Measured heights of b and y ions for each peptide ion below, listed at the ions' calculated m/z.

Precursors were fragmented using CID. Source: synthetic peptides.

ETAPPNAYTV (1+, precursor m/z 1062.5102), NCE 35
664.330   5 (y6)
681.320   6 (b7)
761.383   100 (y7)
832.420   15 (y8)
844.384   18 (b8)
945.431   9 (b9)

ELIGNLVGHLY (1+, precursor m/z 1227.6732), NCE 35
432.224   4 (y3)
489.246   9 (y4)
588.314   7 (y5)
640.366   1 (b6)
701.398   5 (y6)
739.435   3 (b7)
796.456   2 (b8)
815.441   2 (y7)
872.462   11 (y8)
933.515   48 (b9)
985.547   9 (y9)
1046.599   100 (b10)
1098.631   3 (y10)

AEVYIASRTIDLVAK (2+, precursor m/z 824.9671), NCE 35
300.155   3 (b3)
317.218   3 (y3)
430.302   46 (y4)
463.219   2 (b4)
496.264   2 (b9++)
545.329   4 (y5)
576.303   2 (b5)
593.861   1 (y11++)
610.320   5 (b11++)
647.340   2 (b6)
658.413   2 (y6)
666.862   5 (b12++)
675.393   3 (y12++)
716.396   2 (b13++)
724.927   20 (y13++)
759.461   3 (y7)
789.448   1 (y14++)
890.473   5 (b8)
915.562   2 (y8)
991.521   4 (b9)
1002.594   5 (y9)
1073.631   10 (y10)
1104.605   8 (b10)
1186.715   4 (y11)
1219.632   100 (b11)
1332.716   16 (b12)
1349.779   3 (y12)
1431.784   26 (b13)
1502.821   15 (b14)